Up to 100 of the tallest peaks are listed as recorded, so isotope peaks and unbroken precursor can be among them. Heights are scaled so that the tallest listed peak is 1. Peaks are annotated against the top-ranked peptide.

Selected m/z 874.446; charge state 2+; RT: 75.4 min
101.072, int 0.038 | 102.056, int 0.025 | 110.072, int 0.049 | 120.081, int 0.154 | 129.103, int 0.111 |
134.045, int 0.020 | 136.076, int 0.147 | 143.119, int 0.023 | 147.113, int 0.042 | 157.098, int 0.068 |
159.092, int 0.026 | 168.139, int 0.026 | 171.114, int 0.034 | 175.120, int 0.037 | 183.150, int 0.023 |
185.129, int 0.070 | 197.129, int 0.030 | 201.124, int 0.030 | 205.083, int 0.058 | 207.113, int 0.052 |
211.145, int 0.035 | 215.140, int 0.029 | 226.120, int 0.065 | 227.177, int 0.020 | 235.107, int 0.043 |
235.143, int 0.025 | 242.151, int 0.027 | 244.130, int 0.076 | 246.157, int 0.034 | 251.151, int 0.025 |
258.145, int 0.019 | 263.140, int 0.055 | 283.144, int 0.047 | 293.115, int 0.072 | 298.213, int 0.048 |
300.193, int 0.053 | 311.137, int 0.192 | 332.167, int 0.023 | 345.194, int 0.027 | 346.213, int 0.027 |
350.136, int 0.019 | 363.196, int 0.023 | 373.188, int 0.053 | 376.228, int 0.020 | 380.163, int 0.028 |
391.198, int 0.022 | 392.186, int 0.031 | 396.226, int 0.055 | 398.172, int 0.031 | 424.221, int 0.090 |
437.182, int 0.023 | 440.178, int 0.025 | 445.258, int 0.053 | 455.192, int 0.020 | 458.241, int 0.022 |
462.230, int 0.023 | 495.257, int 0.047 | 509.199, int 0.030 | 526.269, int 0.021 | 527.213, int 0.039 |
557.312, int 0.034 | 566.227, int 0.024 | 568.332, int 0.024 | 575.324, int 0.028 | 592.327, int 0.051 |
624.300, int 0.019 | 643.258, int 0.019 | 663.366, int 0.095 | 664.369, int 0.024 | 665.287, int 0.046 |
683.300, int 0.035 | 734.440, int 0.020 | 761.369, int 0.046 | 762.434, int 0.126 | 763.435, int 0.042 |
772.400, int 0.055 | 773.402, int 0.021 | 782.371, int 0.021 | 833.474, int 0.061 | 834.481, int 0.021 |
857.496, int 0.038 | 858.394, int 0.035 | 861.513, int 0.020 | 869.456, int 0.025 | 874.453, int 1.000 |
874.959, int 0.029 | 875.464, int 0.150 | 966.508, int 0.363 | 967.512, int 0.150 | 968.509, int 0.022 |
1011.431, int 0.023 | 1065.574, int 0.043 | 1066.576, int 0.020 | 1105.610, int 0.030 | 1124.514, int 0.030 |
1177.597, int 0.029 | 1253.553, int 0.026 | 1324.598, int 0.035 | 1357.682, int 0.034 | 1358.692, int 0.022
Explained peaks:
m/z 966.51: y9
m/z 120.08: F immonium
m/z 967.51: y9 isotope
m/z 136.08: Y immonium
m/z 129.10: a2
m/z 663.37: internal PPHLFA
m/z 244.13: b3
m/z 157.10: b2
m/z 226.12: b3-18
m/z 205.08: y2
m/z 772.40: y7
m/z 373.19: b4-18
m/z 445.26: internal PPHL
m/z 592.33: internal PPHLF
m/z 110.07: H immonium
m/z 665.29: b6-18
m/z 1065.57: y10
m/z 527.21: internal SFYE
m/z 683.30: b6
m/z 1357.68: y12
m/z 392.19: internal YEV
m/z 398.17: internal SFY
m/z 380.16: internal SFY-18
m/z 242.15: internal AVA
m/z 102.06: E immonium
m/z 869.46: y8
m/z 664.37: internal PPHLFA isotope
m/z 1358.69: y12 isotope
m/z 391.20: b4
m/z 968.51: y9 2nd isotope
m/z 773.40: y7 isotope
m/z 782.37: b7
m/z 134.05: y1
m/z 1066.58: y10 isotope
Peptide: GVSFYEVPPHLFAVAD, probability 0.99
Modifications: none | Molecular formula: C84H118N18O23 | Monoisotopic mass: 1746.8617 Da | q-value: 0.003 | Protein: Unconventional myosin-Ic (MYO1C, O00159) | Protein positions: 106-121 | Organism: Homo sapiens | Residues the ladder does not order: G1-V2, Y5-E6, H10-V14

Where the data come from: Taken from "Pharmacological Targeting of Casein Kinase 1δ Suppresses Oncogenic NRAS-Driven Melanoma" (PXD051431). Origin (species): Homo sapiens. Recorded for this sample: strain: SK-MEL-103; material: cells; treatment: bait: FLAG-S-NRAS Q61R; extract: tandem affinity purification (anti-FLAG then S-protein). Enzyme: trypsin. The measurements used Q Exactive as the mass spectrometer and HCD for fragmentation.